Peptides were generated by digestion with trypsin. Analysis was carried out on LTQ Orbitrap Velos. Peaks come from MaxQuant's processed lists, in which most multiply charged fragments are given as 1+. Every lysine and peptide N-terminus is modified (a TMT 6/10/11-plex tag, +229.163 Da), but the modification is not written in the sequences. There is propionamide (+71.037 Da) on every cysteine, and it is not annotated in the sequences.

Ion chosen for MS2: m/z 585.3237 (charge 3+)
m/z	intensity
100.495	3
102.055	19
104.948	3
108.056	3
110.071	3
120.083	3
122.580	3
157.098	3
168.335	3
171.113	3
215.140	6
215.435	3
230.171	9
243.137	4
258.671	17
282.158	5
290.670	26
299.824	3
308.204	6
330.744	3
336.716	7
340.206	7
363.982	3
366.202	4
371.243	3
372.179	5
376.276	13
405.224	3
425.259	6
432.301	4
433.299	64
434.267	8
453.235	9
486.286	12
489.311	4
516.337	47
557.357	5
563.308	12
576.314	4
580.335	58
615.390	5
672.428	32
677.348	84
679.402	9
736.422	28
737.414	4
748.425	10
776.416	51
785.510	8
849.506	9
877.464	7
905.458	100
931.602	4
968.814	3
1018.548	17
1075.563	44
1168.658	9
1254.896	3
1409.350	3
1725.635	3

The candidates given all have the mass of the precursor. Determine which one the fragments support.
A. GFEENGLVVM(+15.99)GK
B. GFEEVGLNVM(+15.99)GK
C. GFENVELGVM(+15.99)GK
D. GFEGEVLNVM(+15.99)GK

C

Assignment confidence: secure
Annotation:
102.055 → immonium E
120.083 → immonium F
157.098 → internal-GV
171.113 → internal-LG
215.140 → internal-EL-CO
230.171 → whole tag
243.137 → internal-EL
258.671 → y3-CH4SO^2
282.158 → y3-NH3^2
290.670 → y3^2
308.204 → y4-CH4SO^2
340.206 → y4^2
376.276 → y1
425.259 → y6^2
433.299 → y2
434.267 → b2
516.337 → y3-CH4SO
563.308 → b3
580.335 → y3
672.428 → y5-CH4SO
677.348 → b4
679.402 → y4
736.422 → y5
748.425 → a5
776.416 → b5
785.510 → y6-CH4SO
849.506 → y6
877.464 → a6
905.458 → b6
1018.548 → b7
1075.563 → b8